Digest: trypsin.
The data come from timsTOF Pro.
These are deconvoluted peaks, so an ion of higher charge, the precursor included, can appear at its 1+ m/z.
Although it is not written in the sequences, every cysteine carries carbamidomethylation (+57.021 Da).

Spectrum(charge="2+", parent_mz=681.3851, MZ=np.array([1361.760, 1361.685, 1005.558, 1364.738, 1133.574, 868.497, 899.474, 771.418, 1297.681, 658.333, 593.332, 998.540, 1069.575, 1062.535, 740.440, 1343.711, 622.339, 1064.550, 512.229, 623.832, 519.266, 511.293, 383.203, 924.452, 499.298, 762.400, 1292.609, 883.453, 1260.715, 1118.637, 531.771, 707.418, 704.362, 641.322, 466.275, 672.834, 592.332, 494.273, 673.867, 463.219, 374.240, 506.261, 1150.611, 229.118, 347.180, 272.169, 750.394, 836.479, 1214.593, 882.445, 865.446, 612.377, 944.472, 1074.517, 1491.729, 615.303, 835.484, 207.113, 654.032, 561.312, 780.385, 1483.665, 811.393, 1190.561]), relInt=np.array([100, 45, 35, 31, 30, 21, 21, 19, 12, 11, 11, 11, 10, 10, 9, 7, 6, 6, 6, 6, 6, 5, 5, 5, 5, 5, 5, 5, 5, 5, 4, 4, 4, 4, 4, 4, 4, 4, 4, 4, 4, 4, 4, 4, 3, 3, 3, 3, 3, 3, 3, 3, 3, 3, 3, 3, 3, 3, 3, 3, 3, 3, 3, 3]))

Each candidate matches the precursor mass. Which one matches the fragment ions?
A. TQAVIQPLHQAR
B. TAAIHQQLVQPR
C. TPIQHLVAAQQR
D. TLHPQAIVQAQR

It is B, TAAIHQQLVQPR.

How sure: 0.99
Peak assignments:
272.17  y2
383.20  y3-17
466.28  a5
494.27  b5
499.30  y4
612.38  y5
622.34  b6
740.44  y6
750.39  b7
868.50  y7
1005.56  y8
1118.64  y9
1260.72  y11
1361.76  parent